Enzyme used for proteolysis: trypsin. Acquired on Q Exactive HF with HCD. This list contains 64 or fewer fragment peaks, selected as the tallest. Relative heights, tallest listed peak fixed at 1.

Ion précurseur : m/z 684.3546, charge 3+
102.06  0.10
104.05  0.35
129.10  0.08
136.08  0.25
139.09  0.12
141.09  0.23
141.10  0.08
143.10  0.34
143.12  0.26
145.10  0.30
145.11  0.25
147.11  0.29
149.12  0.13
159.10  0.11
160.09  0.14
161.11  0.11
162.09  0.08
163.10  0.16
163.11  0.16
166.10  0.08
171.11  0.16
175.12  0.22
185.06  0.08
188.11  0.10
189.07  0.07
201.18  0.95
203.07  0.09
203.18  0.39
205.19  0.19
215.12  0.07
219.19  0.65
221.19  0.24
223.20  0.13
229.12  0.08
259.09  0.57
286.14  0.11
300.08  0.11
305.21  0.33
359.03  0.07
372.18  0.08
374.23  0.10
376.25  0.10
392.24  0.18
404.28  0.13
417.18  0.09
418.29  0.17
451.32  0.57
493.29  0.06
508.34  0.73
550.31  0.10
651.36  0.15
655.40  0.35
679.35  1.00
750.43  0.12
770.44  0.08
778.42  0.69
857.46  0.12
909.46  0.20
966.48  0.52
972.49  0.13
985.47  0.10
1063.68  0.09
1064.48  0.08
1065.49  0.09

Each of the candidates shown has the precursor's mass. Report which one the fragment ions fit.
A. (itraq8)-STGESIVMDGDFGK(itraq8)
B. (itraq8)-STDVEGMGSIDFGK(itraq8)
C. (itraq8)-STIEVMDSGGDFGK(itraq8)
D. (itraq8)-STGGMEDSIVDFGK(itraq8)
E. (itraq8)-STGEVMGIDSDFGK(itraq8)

E: (itraq8)-STGEVMGIDSDFGK(itraq8). Matched ions (b and y): 8 for A, 6 for B, 6 for C, 7 for D and 13 for E.

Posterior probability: 99%
Labelled peaks:
679.35	b4
508.34	y2
778.42	b5
451.32	y1
966.48	b7
104.05	imm(M)
655.40	y3
305.21	cleaved tag
909.46	b6
392.24	b1
651.36	a4
972.49	y6
857.46	y5
750.43	a5
286.14	internal GEV
102.06	imm(E)
550.31	b3
417.18	internal GEVM
770.44	y4
493.29	b2